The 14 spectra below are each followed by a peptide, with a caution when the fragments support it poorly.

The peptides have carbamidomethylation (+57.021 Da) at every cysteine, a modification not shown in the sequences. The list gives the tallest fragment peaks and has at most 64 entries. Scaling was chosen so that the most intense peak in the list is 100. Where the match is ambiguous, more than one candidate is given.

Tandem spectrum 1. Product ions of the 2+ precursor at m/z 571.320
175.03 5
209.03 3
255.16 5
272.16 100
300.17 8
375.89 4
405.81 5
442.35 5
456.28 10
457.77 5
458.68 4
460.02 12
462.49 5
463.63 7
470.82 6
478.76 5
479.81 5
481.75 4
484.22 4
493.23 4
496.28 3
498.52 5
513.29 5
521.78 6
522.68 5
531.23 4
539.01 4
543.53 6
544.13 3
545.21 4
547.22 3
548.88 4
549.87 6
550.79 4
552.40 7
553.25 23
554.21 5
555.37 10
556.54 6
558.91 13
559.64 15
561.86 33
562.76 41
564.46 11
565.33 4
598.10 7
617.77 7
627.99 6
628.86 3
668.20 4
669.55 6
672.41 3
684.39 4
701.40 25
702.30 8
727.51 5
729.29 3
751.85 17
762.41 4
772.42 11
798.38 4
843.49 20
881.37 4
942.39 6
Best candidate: unknown

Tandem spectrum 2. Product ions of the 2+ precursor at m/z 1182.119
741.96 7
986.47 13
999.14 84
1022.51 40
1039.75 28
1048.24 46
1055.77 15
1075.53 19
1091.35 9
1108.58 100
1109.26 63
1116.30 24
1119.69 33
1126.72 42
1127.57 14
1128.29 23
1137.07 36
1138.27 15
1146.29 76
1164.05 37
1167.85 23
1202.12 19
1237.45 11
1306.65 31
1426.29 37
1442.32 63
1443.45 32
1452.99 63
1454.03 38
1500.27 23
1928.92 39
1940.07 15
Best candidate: no peptide assigned

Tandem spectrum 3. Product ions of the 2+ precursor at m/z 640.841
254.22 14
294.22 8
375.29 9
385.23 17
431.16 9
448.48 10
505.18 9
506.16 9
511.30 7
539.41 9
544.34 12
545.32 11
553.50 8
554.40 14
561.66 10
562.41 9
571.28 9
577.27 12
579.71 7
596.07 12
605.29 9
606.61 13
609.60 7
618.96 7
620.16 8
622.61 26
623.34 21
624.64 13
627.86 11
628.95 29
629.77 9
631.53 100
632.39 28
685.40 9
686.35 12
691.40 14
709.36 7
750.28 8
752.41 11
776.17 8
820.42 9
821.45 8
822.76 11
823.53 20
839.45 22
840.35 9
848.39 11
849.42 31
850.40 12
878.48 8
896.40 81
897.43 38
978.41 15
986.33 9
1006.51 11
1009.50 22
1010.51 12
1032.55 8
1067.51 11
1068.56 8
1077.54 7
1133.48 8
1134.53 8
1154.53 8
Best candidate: GTILGSFDTIEK (prob. 98%)
Monoisotopic mass: 1279.6660 Da; Bonds covered: 5 of 11
Peak annotations: 254.22 (b3-18) | 385.23 (b4) | 511.30 (b6-18) | 605.29 (y5) | 631.53 (parent-18^2) | 752.41 (y6) | 839.45 (y7) | 840.35 (y7 13C) | 896.40 (y8) | 897.43 (y8 13C) | 1009.50 (y9) | 1010.51 (y9 13C)

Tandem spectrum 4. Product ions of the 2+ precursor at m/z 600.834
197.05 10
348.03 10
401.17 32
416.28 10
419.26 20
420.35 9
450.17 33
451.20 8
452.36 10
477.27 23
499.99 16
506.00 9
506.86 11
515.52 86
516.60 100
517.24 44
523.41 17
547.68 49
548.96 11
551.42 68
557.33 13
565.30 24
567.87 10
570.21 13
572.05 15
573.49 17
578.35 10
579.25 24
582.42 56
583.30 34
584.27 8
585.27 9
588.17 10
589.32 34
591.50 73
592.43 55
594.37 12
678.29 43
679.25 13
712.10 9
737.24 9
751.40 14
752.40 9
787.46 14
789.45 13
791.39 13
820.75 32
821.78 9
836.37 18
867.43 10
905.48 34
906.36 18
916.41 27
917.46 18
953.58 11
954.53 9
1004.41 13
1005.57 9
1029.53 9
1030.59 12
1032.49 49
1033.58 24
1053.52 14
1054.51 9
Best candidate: VPVNIIDTSSR (prob. 95%)
Monoisotopic mass: 1199.6510 Da; Bonds covered: 7 of 10
Peak annotations: 197.05 (b2) | 450.17 (y4) | 451.20 (y4 13C) | 523.41 (b5) | 551.42 (y10^2) | 565.30 (y5) | 591.50 (parent-18^2) | 678.29 (y6) | 679.25 (y6 13C) | 751.40 (b7) | 752.40 (b7 13C) | 791.39 (y7) | 905.48 (y8) | 906.36 (y8 13C) | 1004.41 (y9) | 1005.57 (y9 13C)

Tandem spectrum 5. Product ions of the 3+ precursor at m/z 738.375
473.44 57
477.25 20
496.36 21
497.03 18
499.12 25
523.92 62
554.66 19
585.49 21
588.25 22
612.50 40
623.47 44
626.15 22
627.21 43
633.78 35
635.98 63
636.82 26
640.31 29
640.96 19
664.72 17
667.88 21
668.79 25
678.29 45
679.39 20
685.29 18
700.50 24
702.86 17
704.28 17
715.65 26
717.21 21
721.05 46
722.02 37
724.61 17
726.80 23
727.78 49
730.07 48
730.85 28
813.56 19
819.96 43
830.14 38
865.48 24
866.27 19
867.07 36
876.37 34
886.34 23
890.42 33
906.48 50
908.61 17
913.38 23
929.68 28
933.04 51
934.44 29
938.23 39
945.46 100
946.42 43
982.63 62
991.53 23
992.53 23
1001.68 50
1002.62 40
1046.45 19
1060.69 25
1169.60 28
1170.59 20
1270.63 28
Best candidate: unassigned

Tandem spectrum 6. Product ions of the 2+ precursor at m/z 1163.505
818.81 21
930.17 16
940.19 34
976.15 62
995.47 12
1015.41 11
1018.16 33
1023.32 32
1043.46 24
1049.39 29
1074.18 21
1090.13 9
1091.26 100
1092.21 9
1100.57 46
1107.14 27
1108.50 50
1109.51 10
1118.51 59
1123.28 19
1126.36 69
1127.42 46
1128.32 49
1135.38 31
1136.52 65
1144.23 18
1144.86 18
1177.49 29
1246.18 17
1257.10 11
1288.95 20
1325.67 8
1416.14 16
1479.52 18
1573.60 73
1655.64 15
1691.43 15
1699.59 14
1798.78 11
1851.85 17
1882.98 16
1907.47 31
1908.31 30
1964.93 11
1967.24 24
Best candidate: unassigned

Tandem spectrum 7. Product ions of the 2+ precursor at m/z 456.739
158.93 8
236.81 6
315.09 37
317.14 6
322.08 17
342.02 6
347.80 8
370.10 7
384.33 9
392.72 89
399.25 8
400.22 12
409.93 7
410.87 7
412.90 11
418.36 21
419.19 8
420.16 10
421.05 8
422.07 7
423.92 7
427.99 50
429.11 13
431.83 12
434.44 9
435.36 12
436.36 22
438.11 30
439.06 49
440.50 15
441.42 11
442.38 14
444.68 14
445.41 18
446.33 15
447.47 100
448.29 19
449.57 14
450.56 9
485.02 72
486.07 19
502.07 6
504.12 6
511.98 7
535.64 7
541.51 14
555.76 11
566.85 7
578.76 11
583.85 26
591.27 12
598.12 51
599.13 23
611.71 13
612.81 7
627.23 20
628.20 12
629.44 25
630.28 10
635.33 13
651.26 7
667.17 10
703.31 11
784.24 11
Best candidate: AGWIYFR (prob. 75%)
Peak annotations: 158.93 (imm(W)) | 315.09 (b3) | 322.08 (y2) | 392.72 (y5^2) | 409.93 (b4-18) | 427.99 (b4) | 429.11 (b4 13C) | 447.47 (parent-18^2) | 485.02 (y3) | 486.07 (y3 13C) | 591.27 (b5) | 598.12 (y4) | 599.13 (y4 13C) | 784.24 (y5)

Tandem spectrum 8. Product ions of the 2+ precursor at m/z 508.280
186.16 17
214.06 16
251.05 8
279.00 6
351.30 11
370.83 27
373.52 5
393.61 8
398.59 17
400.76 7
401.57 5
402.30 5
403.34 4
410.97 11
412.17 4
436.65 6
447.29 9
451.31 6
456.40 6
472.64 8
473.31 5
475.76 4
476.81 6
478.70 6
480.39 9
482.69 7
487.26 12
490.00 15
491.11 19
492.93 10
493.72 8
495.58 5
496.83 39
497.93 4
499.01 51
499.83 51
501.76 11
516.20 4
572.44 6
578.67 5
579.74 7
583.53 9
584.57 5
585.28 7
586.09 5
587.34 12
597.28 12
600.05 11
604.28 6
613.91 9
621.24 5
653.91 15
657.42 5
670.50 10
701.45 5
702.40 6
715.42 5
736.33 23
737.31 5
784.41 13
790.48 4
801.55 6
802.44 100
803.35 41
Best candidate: NVSQANAALK (prob. 85%)
Monoisotopic mass: 1014.5458 Da; Bonds covered: 5 of 9
Peak annotations: 186.16 (a2) | 214.06 (b2) | 402.30 (y4) | 410.97 (b4-18) | 499.01 (parent-18^2) | 516.20 (y5) | 587.34 (y6) | 597.28 (b6-17) | 715.42 (y7) | 784.41 (y8-18) | 802.44 (y8) | 803.35 (y8 13C)

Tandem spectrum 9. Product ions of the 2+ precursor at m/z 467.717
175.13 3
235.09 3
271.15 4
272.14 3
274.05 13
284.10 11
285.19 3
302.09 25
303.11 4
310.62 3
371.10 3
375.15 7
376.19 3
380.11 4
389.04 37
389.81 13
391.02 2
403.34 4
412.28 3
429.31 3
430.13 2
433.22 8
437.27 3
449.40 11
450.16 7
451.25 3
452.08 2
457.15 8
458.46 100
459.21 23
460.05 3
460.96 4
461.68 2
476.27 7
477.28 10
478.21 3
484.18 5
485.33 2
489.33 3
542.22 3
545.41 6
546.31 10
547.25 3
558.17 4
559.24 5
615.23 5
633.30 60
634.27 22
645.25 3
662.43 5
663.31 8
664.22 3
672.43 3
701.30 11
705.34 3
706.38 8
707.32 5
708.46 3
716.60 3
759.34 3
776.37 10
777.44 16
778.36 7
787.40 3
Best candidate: DWSLEER (prob. 45%)
Peak annotations: 175.13 (y1) | 274.05 (a2) | 284.10 (b2-18) | 302.09 (b2) | 371.10 (b3-18) | 389.04 (b3) | 433.22 (y3) | 458.46 (parent-18^2) | 484.18 (b4-18) | 546.31 (y4) | 547.25 (y4 13C) | 633.30 (y5) | 634.27 (y5 13C)

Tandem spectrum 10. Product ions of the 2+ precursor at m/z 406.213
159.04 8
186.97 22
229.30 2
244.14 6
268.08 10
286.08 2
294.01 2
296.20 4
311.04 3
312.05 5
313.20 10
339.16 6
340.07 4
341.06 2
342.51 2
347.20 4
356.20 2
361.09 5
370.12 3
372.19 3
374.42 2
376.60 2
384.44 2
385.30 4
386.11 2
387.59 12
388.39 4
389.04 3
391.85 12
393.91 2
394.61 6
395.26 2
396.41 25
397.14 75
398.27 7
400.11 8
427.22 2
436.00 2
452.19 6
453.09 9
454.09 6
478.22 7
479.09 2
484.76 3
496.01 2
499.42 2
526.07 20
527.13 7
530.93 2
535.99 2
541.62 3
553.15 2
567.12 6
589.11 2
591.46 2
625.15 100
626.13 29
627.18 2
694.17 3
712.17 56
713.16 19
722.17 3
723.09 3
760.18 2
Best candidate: VSVESYK (prob. 50%)
Peak annotations: 159.04 (a2) | 186.97 (b2) | 268.08 (b3-18) | 313.20 (y5^2) | 526.07 (y4) | 527.13 (y4 13C) | 625.15 (y5) | 626.13 (y5 13C) | 694.17 (y6-18) | 712.17 (y6) | 713.16 (y6 13C)

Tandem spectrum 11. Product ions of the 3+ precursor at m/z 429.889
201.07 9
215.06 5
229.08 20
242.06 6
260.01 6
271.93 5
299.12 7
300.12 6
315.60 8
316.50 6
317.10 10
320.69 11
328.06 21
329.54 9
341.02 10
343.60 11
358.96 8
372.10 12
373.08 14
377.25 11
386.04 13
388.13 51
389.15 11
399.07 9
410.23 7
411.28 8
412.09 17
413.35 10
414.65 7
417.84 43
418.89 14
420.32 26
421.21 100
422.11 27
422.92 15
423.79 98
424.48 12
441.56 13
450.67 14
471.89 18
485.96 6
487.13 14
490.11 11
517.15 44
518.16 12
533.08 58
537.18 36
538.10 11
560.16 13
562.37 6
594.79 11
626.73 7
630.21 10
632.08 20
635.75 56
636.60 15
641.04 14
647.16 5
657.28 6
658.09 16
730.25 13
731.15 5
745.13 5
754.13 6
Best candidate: QREEDLEAGLK (prob. 85%)
Monoisotopic mass: 1286.6466 Da; Bonds covered: 6 of 10
Peak annotations: 242.06 (y2-18) | 260.01 (y2) | 299.12 (y3-18) | 315.60 (y6^2) | 317.10 (y3) | 329.54 (b5^2) | 373.08 (y7^2) | 386.04 (b6^2 or a3) | 388.13 (y4) | 389.15 (y4 13C) | 423.79 (parent-18^3) | 450.67 (b7^2) | 517.15 (y5) | 518.16 (y5 13C) | 630.21 (y6) | 658.09 (b5) | 745.13 (y7)

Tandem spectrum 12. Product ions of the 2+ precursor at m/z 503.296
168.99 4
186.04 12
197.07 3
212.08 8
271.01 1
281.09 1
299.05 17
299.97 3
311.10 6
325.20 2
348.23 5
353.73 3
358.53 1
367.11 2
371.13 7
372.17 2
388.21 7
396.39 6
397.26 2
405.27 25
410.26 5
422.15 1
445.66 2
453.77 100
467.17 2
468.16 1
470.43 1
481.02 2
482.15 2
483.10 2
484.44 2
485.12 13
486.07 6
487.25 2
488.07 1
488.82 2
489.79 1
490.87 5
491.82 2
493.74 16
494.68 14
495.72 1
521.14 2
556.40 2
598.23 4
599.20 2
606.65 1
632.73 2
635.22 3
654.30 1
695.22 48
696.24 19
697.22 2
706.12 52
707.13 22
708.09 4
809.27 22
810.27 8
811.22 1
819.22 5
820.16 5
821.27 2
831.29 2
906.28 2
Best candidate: VPNPINPVR (prob. 95%)
Monoisotopic mass: 1004.5767 Da; Bonds covered: 7 of 8
Peak annotations: 168.99 (a2) | 197.07 (b2) | 311.10 (b3) | 348.23 (y6^2) | 371.13 (y3) | 372.17 (y3 13C) | 405.27 (y7^2) | 453.77 (y8^2) | 467.17 (y4-18) | 485.12 (y4) | 521.14 (b5) | 598.23 (y5) | 599.20 (y5 13C) | 635.22 (b6) | 695.22 (y6) | 696.24 (y6 13C) | 809.27 (y7) | 810.27 (y7 13C) | 831.29 (b8)

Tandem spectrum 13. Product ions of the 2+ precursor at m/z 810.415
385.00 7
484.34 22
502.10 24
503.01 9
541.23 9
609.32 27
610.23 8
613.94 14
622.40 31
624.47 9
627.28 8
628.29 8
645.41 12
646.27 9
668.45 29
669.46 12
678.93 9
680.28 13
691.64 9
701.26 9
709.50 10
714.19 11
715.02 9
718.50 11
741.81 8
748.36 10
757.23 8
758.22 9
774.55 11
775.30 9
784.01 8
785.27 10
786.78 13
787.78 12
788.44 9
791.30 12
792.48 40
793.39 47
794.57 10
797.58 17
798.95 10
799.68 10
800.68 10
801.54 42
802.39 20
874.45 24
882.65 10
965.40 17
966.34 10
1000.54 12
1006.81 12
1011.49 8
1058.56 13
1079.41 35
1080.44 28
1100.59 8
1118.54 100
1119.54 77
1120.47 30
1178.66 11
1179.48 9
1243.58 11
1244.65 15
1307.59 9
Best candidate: not identified

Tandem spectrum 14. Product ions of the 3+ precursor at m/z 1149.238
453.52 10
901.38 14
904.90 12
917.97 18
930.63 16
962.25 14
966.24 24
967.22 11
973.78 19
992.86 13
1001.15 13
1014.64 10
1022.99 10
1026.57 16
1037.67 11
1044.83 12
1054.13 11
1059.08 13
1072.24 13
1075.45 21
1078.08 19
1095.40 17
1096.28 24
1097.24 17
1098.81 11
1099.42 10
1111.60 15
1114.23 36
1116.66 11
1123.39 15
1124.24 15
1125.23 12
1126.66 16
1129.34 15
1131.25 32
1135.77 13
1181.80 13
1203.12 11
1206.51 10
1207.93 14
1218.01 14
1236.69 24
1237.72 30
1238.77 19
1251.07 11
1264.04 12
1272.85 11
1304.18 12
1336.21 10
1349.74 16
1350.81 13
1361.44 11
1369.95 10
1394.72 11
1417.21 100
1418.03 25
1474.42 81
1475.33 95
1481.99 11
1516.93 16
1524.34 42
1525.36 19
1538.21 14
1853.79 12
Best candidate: no peptide assigned

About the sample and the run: In terms of species, the sample is from Ceratopteris richardii. Native protein complexes of fern (Ceratopteris richardii) frond extract were separated by size exclusion chromatography to profile co-fractionating proteins. Runs are consecutive fractions of a single separation, with no treatment comparison. The peptides result from digestion with trypsin. The spectra were recorded on Orbitrap Fusion. Expect fragment mass errors of up to 0.5 m/z.